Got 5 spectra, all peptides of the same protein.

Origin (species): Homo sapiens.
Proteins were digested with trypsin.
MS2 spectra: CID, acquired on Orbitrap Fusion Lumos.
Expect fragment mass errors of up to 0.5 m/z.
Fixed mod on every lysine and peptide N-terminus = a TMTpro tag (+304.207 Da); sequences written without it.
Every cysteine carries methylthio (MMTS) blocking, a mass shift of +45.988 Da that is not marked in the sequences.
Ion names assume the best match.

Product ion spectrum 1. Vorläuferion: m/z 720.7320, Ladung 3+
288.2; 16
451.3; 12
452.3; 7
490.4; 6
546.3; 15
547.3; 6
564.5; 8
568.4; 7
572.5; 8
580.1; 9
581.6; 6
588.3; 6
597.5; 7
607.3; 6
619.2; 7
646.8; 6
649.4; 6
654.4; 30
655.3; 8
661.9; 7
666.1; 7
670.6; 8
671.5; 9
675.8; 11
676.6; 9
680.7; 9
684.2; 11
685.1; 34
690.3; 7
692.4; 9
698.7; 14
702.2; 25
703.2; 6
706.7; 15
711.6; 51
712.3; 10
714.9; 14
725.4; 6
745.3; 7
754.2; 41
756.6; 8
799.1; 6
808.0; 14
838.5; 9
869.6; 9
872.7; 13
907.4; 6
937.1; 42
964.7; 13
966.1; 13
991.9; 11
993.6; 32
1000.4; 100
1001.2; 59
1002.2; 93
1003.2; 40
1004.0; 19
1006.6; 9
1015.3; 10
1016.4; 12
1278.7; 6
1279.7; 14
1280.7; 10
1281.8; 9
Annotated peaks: 288.2 y(2) | 546.3 y(4) | 547.3 y(4) isotope | 654.4 b(3) | 655.3 b(3) isotope | 661.9 y(8)++ | 714.9 parent-H2O+++ | 725.4 b(4) | 754.2 y(10)++ | 799.1 b(9)-H2O++ | 808.0 b(9)++ | 838.5 b(5) | 872.7 b(10)++ | 937.1 b(11)++ | 993.6 b(12)++
Likeliest peptide: FSDAIQSKEEEIR
Match probability: 0.99
Alternative assignments: none close

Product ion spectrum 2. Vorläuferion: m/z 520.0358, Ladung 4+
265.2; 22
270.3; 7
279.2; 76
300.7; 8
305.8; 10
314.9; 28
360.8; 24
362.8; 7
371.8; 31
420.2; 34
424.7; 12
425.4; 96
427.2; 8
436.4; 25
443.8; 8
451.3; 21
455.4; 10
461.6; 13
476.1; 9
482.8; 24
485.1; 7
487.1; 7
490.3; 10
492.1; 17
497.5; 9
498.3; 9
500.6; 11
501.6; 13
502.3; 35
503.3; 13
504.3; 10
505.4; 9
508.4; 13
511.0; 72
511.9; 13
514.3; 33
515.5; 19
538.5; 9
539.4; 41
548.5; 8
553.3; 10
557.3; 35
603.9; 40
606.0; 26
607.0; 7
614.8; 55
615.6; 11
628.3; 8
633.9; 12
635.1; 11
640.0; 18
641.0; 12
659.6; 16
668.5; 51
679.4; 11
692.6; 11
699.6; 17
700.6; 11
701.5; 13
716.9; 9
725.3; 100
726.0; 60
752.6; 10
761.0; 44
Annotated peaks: 279.2 b(2)++ | 314.9 b(3)++ | 371.8 b(4)++ | 420.2 b(1) | 425.4 y(4)++ | 436.4 b(5)++ | 539.4 y(6)++ | 557.3 b(2) or b(7)++ | 603.9 y(7)++ | 614.8 b(8)++ | 628.3 b(3) | 668.5 y(8)++ | 679.4 b(9)++ | 725.3 y(9)++ | 761.0 y(10)++
Likeliest peptide: DHANEELDELKR
Match probability: 0.99
Alternative assignments: none close

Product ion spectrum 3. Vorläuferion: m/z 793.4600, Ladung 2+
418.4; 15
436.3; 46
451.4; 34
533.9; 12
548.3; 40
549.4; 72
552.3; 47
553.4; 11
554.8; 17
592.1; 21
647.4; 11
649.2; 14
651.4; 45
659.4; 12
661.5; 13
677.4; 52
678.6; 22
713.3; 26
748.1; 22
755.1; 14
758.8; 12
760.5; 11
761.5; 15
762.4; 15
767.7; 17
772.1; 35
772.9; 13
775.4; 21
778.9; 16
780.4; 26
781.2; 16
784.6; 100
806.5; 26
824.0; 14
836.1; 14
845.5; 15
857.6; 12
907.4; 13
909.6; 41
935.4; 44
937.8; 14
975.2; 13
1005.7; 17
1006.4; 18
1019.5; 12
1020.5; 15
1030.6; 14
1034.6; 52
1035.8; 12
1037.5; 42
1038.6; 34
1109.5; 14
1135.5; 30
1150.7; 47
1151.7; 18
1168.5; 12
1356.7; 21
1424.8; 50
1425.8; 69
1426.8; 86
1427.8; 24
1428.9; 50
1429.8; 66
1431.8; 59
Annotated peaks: 436.3 b(1) | 451.4 y(1) | 549.4 b(2) | 552.3 y(2) | 553.4 y(2) isotope | 649.2 a(3) | 651.4 y(3) | 659.4 b(3)-H2O | 677.4 b(3) | 678.6 b(3) isotope | 762.4 y(4)-H2O | 780.4 y(4) | 784.6 parent-H2O++ | 806.5 b(4) | 909.6 y(5) | 935.4 b(5) | 1019.5 y(6)-H2O | 1020.5 y(6)-NH3 | 1034.6 b(6) | 1037.5 y(6) | 1038.6 y(6) isotope | 1135.5 b(7) | 1150.7 y(7) | 1151.7 y(7) isotope
Likeliest peptide: MLQEEVTK
Match probability: 0.99
Alternative assignments: none close

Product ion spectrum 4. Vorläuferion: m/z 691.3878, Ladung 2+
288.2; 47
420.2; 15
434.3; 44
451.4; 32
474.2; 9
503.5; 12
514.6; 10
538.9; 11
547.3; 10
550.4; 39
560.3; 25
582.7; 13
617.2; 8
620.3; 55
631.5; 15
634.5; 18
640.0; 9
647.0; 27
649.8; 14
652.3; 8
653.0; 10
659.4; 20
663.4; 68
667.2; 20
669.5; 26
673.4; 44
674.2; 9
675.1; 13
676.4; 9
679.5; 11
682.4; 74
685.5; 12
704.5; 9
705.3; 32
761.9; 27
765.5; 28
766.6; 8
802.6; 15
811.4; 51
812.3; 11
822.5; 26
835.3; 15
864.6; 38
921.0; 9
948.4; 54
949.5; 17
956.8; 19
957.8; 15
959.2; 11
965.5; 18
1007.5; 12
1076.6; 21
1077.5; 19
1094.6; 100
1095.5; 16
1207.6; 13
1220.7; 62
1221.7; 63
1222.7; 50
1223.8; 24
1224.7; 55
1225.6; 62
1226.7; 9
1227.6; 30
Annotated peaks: 288.2 y(2) | 434.3 b(1) | 547.3 b(2) | 617.2 y(5) | 634.5 b(3) | 682.4 parent-H2O++ | 765.5 b(4) | 766.6 b(4) isotope | 864.6 b(5) | 948.4 y(8) | 949.5 y(8) isotope | 965.5 b(6) | 1076.6 b(7)-H2O | 1094.6 b(7) | 1095.5 b(7) isotope | 1207.6 b(8)
Likeliest peptide: ELSMVTELR
Match probability: 0.99
Alternative assignments: none close

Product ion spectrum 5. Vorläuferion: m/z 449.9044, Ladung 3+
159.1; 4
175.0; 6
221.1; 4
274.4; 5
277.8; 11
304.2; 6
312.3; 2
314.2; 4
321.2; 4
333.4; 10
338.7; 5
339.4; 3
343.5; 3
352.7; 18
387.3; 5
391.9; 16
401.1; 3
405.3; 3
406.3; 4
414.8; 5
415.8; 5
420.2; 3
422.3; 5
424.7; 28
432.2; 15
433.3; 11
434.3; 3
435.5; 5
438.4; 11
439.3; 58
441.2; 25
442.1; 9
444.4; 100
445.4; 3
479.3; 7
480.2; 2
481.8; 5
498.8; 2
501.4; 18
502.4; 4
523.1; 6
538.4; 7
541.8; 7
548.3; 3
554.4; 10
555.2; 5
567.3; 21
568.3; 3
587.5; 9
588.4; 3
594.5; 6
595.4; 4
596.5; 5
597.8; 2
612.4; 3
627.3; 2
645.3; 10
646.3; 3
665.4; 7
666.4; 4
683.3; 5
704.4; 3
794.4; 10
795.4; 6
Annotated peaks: 159.1 imm(W) | 175.0 y(1) | 277.8 y(4)++ | 304.2 y(2) | 333.4 y(5)-H2O++ or b(3)++ | 441.2 y(3) | 442.1 y(3) isotope | 444.4 parent-H2O+++ | 479.3 b(2) | 480.2 b(2) isotope | 554.4 y(4) | 555.2 y(4) isotope | 587.5 b(7)++ | 665.4 b(3) | 666.4 b(3) isotope | 683.3 y(5) | 794.4 b(4) | 795.4 b(4) isotope
Likeliest peptide: SSWEIHER
Match probability: 0.99
Alternative assignments: none close

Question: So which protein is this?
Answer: Golgin subfamily B member 1 (GOLGB1, Q14789).